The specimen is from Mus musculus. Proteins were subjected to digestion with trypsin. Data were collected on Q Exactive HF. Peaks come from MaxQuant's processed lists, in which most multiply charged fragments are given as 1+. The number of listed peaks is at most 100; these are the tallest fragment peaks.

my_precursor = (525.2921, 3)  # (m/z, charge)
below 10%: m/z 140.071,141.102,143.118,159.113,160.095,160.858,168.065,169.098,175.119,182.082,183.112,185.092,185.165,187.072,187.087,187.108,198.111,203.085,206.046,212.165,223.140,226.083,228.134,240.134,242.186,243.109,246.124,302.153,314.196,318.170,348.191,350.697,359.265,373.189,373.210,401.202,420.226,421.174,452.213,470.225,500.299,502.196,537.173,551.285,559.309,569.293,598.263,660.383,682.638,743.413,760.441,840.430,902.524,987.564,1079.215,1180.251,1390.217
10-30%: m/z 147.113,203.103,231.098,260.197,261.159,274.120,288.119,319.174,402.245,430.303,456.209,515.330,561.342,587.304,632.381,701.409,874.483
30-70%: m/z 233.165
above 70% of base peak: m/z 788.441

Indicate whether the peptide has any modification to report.
No.

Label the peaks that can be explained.
y1 (147.113); a2 (203.103); b2 (231.098); y2-18 (242.186); y2 (260.197); internal-AMA (274.120); b3 (288.119); internal-MAV (302.153); y3 (359.265); internal-AMAV (373.189); a4 (373.210); b4 (401.202); y4 (430.303); b5-18 (470.225); a6 (559.309); y5 (561.342); b6-18 (569.293); b6 (587.304); y6 (632.381); y7-17 (743.413); y7 (760.441); y8 (874.483); y9 (987.564)

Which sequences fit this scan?
TEGLSVLNQAMAVIK
Estimated confidence: high, 99%

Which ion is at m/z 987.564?
m/z: 987.564 | Ion: y9 | Description: the last 9 residues (LNQAMAVIK), charge 1+

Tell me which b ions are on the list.
b2, b3, b4 and b6.